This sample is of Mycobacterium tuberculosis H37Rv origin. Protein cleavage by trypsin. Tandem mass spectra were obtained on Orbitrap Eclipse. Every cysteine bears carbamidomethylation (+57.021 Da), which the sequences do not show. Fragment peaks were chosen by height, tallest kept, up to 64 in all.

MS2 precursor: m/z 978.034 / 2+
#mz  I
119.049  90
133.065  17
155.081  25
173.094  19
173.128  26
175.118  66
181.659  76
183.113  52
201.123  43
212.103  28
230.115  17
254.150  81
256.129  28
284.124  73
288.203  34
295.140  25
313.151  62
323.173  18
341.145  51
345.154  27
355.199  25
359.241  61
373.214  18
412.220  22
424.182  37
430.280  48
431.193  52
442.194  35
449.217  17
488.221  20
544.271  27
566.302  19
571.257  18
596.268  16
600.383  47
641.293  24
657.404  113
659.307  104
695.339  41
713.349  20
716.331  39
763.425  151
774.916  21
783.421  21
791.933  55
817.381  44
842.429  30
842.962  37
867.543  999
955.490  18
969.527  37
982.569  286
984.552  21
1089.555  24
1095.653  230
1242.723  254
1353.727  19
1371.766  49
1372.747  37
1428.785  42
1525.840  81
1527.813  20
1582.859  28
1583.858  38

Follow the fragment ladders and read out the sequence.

The neutral mass is 1954.053 Da for the 2+ precursor at m/z 978.034.

Here is the y series, read from the C-terminus and starting from water plus a proton (19.018):
y1 175.118: +156.100 = R
y2 288.203: +113.085 = L/I
y3 359.241: +71.038 = A
y4 430.280: +71.039 = A
y6 600.383: +170.103 = a gap that may be A + V, or G + L/I (this step gives no order)
y7 657.404: +57.021 = G
y9 867.543: +210.139 = a gap that may be L/I + P (this step gives no order)
y10 982.569: +115.026 = D
y11 1095.653: +113.084 = L/I
y12 1242.723: +147.070 = F
y13 1371.766: +129.043 = E
y14 1428.785: +57.019 = G
y15 1525.840: +97.055 = P
y16 1582.859: +57.019 = G
Beyond the last y ion, up to the whole peptide (MH+): 372.20 = an unresolved gap

b series (read from the N-terminus; start 1.007, a proton):
b2 201.123: +200.116 = a gap that may be L/I + S, or T + V (this step gives no order)
b ion 713.349: +512.226 = an unresolved gap

b 201.123 plus y 1582.859 differs from the neutral mass plus two protons by 172.09 = a gap that may be A + T (this step gives no order)

Sequence with mass gaps: {200.116}{172.09}GPGEFLD{210.139}G{170.103}AALR. L stands for leucine or isoleucine, which have the same mass.

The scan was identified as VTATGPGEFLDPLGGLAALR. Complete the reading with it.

200.116: VT, 200.116 by calculation
172.09: AT, 172.085 by calculation
210.139: PL, 210.137 by calculation
170.103: GL, 170.106 by calculation
Calculated mass 1954.052 Da; observed 1954.053 Da.

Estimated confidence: almost certain
Annotated peaks:
867.543: y9+
982.569: y10+
1242.723: y12+
1095.653: y11+
763.425: y15++
657.404: y7+
659.307: int(PGEFLD)
254.150: b3-H2O+
1525.840: y15+
284.124: int(PGE)
175.118: y1+
313.151: int(TGPG)
359.241: y3+
791.933: y16++
183.113: b2-H2O+
431.193: int(PGEF)
341.145: int(GPGE)
1371.766: y13+
430.280: y4+
600.383: y6+
201.123: b2+
1428.785: y14+
695.339: b8-H2O+
1583.858: y16+ iso1
969.527: p-NH3++
288.203: y2+
256.129: int(TGP)
1582.859: y16+
212.103: int(GPG)
173.128: a2+
155.081: int(GP)
355.199: b4-H2O+
412.220: b5-H2O+
783.421: y16-NH3++
713.349: b8+
173.094: int(TA)
955.490: b10-H2O+
230.115: int(ATG)